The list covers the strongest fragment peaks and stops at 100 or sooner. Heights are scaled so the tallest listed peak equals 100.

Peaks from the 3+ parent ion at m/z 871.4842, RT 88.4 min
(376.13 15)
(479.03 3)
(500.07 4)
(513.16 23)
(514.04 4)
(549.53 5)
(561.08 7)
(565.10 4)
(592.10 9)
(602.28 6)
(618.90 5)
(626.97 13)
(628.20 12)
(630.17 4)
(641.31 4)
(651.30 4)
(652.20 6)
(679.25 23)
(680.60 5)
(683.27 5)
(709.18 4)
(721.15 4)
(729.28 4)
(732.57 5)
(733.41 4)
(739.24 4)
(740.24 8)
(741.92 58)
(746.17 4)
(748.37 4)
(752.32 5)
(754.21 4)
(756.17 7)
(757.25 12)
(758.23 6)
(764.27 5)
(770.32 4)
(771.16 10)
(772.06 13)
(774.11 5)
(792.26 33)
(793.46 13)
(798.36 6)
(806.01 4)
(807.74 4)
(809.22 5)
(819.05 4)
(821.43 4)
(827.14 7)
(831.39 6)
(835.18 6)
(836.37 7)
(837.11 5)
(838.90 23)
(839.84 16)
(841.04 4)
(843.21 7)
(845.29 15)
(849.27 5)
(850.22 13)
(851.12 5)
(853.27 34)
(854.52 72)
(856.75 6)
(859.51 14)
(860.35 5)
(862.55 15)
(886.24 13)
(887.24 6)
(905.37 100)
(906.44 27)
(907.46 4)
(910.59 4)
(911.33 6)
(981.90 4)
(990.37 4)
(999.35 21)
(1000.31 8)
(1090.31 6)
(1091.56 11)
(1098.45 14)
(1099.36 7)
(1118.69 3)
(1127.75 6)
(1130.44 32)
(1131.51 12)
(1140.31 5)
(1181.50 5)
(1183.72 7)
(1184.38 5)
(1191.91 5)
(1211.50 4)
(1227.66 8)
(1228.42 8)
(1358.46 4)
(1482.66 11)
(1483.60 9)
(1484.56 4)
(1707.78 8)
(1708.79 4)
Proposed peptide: [TMT6plex]-TSFNLLPQPSSIVLEEDHK[TMT6plex]
Confidence: firm, 99%
Modified residues: a TMT 6/10/11-plex tag on the N-terminus and a TMT 6/10/11-plex tag on K19
Chemical formula: C112[13C]8H192N26[15N]2O36
Bonds covered: 15 of 18
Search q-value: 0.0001
Species: Homo sapiens
Precursor neutral mass: 2611.431 Da
Order not shown by the fragments: T1-F3
Peak labels: 905.37 b6; 854.52 y13++; 741.92 y11++; 792.26 b5; 1130.44 b8; 906.44 b6 iso1; 679.25 b4; 513.16 y2; 999.35 y6; 845.29 y13-H2O++; 376.13 y1; 1098.45 y7; 886.24 y5; 793.46 b5 iso1; 1131.51 b8 iso1; 628.20 y3; 757.25 y4; 1482.66 y11; 1483.60 y11 iso1; 1000.31 y6 iso1; 1707.78 y13; 740.24 y4-NH3; 1227.66 b9; 1099.36 y7 iso1; 758.23 y4 iso1; 887.24 y5 iso1; 500.07 y6++; 739.24 y4-H2O; 514.04 y2 iso1; 806.01 y12++; 1211.50 y8; 565.10 b3

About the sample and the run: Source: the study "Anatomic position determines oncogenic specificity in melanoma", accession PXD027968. Sample origin: Homo sapiens. Sample conditions: strain: WM3918; material: melanoma cells; genotype: CRKL overexpression; extract: anti-V5 immunoprecipitation; multiplexed groups: V5-tagged CRKL bait (6 replicates) and untagged CRKL control (5 replicates). Proteins were digested with trypsin. Instrument and fragmentation method: Orbitrap Fusion Lumos, CID. Fragment masses are of low resolution, good to about 0.5 m/z.